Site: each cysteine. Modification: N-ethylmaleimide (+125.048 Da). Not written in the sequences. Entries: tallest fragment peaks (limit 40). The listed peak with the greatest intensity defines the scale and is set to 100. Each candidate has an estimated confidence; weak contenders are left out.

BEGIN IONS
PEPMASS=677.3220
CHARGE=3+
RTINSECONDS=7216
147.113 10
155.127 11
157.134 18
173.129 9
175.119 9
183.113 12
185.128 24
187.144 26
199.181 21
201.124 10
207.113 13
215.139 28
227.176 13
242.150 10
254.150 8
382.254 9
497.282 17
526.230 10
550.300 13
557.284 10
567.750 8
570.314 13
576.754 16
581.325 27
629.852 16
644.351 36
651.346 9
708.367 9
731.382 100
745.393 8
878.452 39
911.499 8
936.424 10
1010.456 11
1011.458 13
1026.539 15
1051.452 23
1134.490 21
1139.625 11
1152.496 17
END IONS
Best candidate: LADHLTGCDTFSFDNLK[Label:13C(6)15N(2)]
Confidence in the match: 0.99
PTMs: a heavy SILAC label on K17 | Molecular formula: C83[13C]6H132N20[15N]2O30S | Theoretical neutral mass: 2028.9342 Da | Error: +4.9 ppm | Intensity explained: 64% | Backbone bonds with an ion: 12 of 16 | Precursor neutral mass: 2028.944 Da | Stretches of unproven order: L1-A2, D3-L5, N15-L16
Fragment assignments:
ion	m/z
y1	155.13
a2	157.13
b2	185.13
int. LT-CO	187.14
int. LT	215.14
y3	382.25
y4	497.28
b9++	526.23
b5	550.30
b10-H2O++	567.75
b10++	576.75
y5	644.35
b6	651.35
b7	708.37
y6	731.38
y7	878.45
b8	936.42
b9	1051.45
b10-H2O	1134.49
b10	1152.50

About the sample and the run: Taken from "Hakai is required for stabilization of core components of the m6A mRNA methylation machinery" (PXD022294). Species: Drosophila melanogaster. Sample details: strain: S2R+; material: cells; silac mix: Hakai knockdown (heavy) vs lacZ control knockdown (light), forward. The enzyme used for digestion was trypsin. Fragmentation: HCD; instrument: Q Exactive Plus.